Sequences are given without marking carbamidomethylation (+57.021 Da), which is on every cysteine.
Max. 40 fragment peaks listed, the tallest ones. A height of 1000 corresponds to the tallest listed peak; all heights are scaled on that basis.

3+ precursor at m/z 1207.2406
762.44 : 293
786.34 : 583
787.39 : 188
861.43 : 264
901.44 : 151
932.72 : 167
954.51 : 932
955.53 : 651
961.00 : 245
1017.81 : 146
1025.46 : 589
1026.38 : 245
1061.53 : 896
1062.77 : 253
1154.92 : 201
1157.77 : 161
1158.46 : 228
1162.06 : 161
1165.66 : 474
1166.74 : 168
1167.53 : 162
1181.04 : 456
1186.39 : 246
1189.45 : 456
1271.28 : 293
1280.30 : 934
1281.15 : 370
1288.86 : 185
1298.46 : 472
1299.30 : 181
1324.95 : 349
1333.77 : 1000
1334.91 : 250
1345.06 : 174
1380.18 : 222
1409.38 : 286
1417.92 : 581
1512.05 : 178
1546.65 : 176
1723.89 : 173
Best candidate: RPPNPTVVAEPEGTTNGTTN[+0.9840]GDDSGEAPAPLTTAQR - 0.40; RPPNPTVVAEPEGTTN[+0.9840]GTTNGDDSGEAPAPLTTAQR - 0.35
The peaks do not settle the modification site.
Measured neutral mass: 3618.700 Da
Fragment matches, assuming the first: b7 = 762.44; y7 = 786.34; y7 isotope = 787.39; b8 = 861.43; y18 2+ = 901.44; y9 = 954.51; y9 isotope = 955.53; b20 2+ = 1017.81; y10 = 1025.46; y10 isotope = 1026.38; b10 = 1061.53; y26 2+ = 1280.30; y13 or b26 2+ = 1298.46; b27 2+ = 1333.77; y27 2+ = 1345.06; y28 2+ = 1380.18; b29 2+ = 1417.92; b15 = 1546.65

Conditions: Enzymatic digestion was performed using trypsin. The method of fragmentation was CID. The fragment scans are low resolution (about ±0.5 m/z).